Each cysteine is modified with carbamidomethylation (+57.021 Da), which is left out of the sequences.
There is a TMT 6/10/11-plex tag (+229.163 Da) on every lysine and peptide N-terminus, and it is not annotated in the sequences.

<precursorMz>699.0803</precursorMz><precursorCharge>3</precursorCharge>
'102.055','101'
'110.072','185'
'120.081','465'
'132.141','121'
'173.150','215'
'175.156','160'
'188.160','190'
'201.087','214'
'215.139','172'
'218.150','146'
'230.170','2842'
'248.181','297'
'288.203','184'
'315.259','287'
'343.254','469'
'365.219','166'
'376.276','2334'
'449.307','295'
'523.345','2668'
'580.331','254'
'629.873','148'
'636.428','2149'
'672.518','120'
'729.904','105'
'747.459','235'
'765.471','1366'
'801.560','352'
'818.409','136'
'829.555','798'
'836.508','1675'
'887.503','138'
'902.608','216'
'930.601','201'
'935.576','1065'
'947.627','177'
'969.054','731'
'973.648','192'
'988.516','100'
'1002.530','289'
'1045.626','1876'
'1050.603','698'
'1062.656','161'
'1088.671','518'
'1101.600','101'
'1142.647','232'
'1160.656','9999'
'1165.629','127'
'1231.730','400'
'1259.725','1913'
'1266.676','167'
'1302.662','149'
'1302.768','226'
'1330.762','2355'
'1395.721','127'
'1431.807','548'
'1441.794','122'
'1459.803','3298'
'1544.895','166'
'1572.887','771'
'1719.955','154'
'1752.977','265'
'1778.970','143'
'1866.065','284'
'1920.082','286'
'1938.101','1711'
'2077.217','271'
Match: LKETDDVAELFK (confidence 0.99)
Modified residues: only the fixed ones | Formula: C87[13C]12H162N17[15N]3O28 | Explained intensity: 84% | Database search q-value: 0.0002 | Neutral mass: 2094.219 Da
Peak assignments:
mz,ion
102.055,imm. E
120.081,imm. F
201.087,internal AE
230.170,whole tag
315.259,a1
343.254,b1
376.276,y1
523.345,y2
636.428,y3
672.518,a2
747.459,y4-H2O
765.471,y4
801.560,a3
829.555,b3
836.508,y5
902.608,a4
930.601,b4
935.576,y6
1045.626,b5
1050.603,y7
1142.647,b6-H2O
1160.656,b6
1165.629,y8
1231.730,a7
1259.725,b7
1266.676,y9
1302.768,a8
1330.762,b8
1395.721,y10
1431.807,a9
1441.794,b9-H2O
1459.803,b9
1544.895,a10
1572.887,b10
1719.955,b11
1752.977,y11

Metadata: Species of origin: Staphylococcus aureus. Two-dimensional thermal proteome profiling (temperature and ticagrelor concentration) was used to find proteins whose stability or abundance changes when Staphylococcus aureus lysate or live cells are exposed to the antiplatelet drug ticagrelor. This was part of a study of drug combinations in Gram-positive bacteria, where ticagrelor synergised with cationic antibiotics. Sample conditions: tmt mix: ticagrelor doses and temperatures (2D thermal proteome profiling). Proteins were cut into peptides with trypsin. The instrument used was Q Exactive.